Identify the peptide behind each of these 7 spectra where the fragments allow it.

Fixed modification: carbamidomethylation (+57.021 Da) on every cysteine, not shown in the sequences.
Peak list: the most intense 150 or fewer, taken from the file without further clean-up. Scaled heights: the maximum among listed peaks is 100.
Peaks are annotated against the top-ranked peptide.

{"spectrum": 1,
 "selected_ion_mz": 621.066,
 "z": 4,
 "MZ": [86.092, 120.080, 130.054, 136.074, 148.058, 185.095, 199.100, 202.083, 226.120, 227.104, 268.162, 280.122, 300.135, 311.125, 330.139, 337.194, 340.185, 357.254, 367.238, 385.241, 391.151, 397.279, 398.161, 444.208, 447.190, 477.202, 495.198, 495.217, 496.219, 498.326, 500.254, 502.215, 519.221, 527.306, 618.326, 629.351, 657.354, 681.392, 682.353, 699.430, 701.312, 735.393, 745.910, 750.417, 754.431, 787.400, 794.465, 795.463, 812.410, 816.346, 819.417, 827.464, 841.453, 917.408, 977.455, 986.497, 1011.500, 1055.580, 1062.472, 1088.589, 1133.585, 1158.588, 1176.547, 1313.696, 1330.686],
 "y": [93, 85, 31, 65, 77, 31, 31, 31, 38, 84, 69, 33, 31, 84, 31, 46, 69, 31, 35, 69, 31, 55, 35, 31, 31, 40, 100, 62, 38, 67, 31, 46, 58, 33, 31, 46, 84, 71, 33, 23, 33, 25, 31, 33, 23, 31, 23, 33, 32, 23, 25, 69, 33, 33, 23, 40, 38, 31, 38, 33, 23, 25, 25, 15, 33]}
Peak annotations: 148.058 [y1] | 311.125 [y2] | 398.161 [y3] | 495.217 [y4] | 385.241 [b4] | 498.326 [b5] | 1055.580 [b10] | 1330.686 [b12] | 477.202 [y4-18] | 268.162 [b3-18] | 367.238 [b4-18] | 681.392 [b7-18] | 794.465 [b8-18] | 795.463 [b8-17] | 1313.696 [b12-17] | 340.185 [internal PEL] | 444.208 [internal SLQD] | 519.221 [internal QDFQ] | 120.080 [immonium F] | 136.074 [immonium Y] | 496.219 [y4 M+1]
Leading candidate: ATLVLNSLQDFQPELFGLPSYE (0.90)
Modifications: none | Formula: C115H173N25O36 | Calculated monoisotopic mass: 2480.2475 Da | Explained intensity: 39% | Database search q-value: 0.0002 | From protein: Pseudouridine-5'-phosphatase (PUDP, Q08623)

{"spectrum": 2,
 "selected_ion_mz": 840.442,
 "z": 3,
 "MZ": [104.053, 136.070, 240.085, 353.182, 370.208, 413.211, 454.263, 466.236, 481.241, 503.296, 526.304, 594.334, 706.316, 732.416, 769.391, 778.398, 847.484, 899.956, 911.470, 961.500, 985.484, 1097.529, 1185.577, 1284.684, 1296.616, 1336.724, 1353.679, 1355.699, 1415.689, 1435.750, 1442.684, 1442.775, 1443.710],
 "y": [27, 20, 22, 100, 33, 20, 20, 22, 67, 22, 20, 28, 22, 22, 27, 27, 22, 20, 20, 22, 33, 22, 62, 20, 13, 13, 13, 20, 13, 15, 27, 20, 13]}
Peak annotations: 769.391 [y7] | 1185.577 [y11] | 1355.699 [y13] | 1442.684 [y14] | 778.398 [y15^2+] | 353.182 [b3] | 481.241 [b4] | 594.334 [b5] | 370.208 [internal LQQ]
Leading candidate: (pyro)-QLQQLQELLSAVSLTDHEGLADK (0.90)
Modifications: cyclisation to pyroglutamate on the N-terminus | Formula: C109H179N29O39 | Calculated monoisotopic mass: 2518.2915 Da | Explained intensity: 45% | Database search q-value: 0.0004 | From protein: Autophagy-related protein 2 homolog A (ATG2A, Q2TAZ0)

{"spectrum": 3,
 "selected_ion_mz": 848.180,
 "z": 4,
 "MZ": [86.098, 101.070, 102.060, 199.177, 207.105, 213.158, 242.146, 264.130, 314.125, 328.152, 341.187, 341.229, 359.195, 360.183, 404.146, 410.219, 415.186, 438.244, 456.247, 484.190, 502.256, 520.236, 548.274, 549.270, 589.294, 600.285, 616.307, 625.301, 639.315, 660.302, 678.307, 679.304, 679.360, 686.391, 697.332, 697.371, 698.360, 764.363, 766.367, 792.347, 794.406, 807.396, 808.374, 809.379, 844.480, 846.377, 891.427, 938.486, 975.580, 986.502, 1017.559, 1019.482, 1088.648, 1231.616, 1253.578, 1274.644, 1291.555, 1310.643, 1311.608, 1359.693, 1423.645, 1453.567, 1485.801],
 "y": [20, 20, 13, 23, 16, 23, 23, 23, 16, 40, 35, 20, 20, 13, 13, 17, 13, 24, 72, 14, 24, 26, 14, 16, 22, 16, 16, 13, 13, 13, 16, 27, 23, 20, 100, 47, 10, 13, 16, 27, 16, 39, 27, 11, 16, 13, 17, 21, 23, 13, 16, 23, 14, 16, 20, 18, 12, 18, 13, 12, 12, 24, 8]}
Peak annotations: 359.195 [y3] | 456.247 [y4] | 938.486 [y9] | 213.158 [b2] | 1231.616 [b11] | 1359.693 [b12] | 341.187 [y3-18] | 807.396 [y8-18] | 808.374 [y8-17] | 549.270 [internal PPPEQ] | 678.307 [internal PPPEQE] | 86.098 [immonium L/I] | 101.070 [immonium Q] | 809.379 [y8-17 M+1]
Leading candidate: VLQPPPEQENVQYAGLDFEAILLQPGSPPDK (0.60)

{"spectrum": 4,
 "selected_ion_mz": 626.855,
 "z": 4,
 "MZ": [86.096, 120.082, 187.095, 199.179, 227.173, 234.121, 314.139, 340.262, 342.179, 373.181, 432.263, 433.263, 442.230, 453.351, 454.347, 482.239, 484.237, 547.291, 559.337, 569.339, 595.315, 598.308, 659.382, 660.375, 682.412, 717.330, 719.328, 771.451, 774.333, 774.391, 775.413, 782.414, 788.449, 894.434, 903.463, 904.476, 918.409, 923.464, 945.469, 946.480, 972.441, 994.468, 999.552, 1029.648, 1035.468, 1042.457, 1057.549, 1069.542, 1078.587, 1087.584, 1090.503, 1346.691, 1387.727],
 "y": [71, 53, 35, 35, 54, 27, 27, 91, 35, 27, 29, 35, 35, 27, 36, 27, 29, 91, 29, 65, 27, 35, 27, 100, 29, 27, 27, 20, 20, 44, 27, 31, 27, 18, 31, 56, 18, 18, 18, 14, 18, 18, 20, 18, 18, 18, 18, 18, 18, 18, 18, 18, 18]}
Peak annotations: 432.263 [y4] | 547.291 [y5] | 660.375 [y6] | 788.449 [y7] | 903.463 [y8] | 1087.584 [y10] | 227.173 [b2] | 340.262 [b3] | 453.351 [b4] | 1029.648 [b10-18] | 199.179 [a2] | 314.139 [internal PTD] | 595.315 [internal PTDPAI] | 86.096 [immonium L/I]
Leading candidate: LLLLIPTDPAIQEALDQLDSLGR (0.90)
Modifications: none | Formula: C112H190N28O36 | Calculated monoisotopic mass: 2503.3898 Da | Explained intensity: 38% | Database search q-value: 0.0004 | From protein: Ubiquitin carboxyl-terminal hydrolase 24 (USP24, Q9UPU5)

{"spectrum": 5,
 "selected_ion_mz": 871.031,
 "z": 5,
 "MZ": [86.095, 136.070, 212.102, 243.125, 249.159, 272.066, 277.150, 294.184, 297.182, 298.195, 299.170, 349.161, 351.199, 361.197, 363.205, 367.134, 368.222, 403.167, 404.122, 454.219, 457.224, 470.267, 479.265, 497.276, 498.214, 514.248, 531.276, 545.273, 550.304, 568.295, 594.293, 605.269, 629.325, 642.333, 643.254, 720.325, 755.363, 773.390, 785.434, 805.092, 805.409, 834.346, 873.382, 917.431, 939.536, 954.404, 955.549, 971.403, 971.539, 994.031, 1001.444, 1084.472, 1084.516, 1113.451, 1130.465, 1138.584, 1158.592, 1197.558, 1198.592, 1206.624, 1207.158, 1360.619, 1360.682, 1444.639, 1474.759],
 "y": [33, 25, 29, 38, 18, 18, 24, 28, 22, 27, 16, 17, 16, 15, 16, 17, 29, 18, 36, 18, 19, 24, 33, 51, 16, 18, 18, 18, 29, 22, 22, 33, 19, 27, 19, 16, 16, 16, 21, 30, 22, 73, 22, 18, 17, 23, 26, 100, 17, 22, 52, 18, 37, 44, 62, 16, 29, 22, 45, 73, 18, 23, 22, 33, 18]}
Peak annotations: 605.269 [y5] | 834.346 [y7] | 971.403 [y8] | 1084.516 [y9] | 1197.558 [y10] | 1360.619 [y11] | 454.219 [y11^3+] | 1206.624 [y21^2+] | 470.267 [b4] | 873.382 [b7] | 1001.444 [b8] | 1130.465 [b9] | 457.224 [y4-17] | 1113.451 [b9-17] | 212.102 [internal PGG] | 299.170 [internal GQL] | 367.134 [internal HND] | 404.122 [internal DQC] | 545.273 [internal PVYGQ] | 86.095 [immonium L/I]
Leading candidate: LLDQCENQELEAPGGIATPPVYGQLLALYLLHNDMNNAR (0.90)
Modifications: only the fixed ones | Formula: C190H300N52O61S2 | Calculated monoisotopic mass: 4350.1413 Da | Explained intensity: 42% | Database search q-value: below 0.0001 | From protein: COP9 signalosome complex subunit 8 (COPS8, Q99627)

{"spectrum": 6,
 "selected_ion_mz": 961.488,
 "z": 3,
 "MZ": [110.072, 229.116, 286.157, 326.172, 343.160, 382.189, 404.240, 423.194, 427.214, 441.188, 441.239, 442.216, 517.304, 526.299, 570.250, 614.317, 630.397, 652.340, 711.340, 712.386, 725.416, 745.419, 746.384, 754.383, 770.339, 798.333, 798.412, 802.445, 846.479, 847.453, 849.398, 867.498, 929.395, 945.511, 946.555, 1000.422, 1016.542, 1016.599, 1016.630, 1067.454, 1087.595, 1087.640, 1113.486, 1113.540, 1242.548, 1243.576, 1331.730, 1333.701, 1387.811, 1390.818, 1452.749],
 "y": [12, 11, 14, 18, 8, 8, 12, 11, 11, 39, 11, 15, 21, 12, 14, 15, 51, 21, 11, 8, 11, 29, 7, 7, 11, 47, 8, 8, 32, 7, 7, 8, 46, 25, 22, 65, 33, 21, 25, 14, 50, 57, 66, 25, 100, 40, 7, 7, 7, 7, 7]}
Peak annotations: 517.304 [y4] | 630.397 [y5] | 745.419 [y6] | 846.479 [y7] | 1087.595 [y10] | 798.333 [b7] | 929.395 [b8] | 1000.422 [b9] | 1113.486 [b10] | 1242.548 [b11] | 326.172 [internal PLD] | 110.072 [immonium H]
Leading candidate: (pyro)-QGSLYHEMAIEPLDDIAAVTDILTQR (0.90)
Modifications: cyclisation to pyroglutamate on the N-terminus | Formula: C126H200N32O43S | Calculated monoisotopic mass: 2881.4168 Da | Explained intensity: 47% | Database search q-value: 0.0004 | From protein: Rhotekin (RTKN, Q9BST9)

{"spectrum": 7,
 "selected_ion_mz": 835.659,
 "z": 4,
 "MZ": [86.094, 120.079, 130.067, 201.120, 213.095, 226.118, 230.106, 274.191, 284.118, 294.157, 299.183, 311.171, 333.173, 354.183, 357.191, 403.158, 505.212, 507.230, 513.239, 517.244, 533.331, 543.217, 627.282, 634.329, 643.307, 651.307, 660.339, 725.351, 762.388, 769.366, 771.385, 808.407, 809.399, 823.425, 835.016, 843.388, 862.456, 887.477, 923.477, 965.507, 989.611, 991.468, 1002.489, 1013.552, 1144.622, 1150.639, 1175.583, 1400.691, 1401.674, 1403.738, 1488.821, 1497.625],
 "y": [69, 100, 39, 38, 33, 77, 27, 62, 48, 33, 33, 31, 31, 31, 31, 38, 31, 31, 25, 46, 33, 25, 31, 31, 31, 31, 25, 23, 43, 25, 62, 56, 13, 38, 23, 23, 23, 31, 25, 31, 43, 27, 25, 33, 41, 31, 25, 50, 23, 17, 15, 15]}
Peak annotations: 333.173 [y3] | 643.307 [y5] | 771.385 [y6] | 1175.583 [y9] | 1400.691 [y11] | 843.388 [b8] | 201.120 [y2-17] | 517.244 [internal PQQY] | 86.094 [immonium L/I] | 120.079 [immonium F]
Leading candidate: GVEEQTQAFFEGFNEILPQQYLQYFDAK (0.60)

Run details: Sample from Homo sapiens. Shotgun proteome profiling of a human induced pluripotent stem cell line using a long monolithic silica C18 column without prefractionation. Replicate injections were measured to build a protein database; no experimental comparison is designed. Tryptic peptides from 4 µg cell lysate, injected onto 2 m monolithic silica C18 capillary column (100 µm i.d.), 8 h gradient at 500 nL/min, TripleTOF 5600. Proteolysis was carried out with trypsin. The instrument was TripleTOF 5600.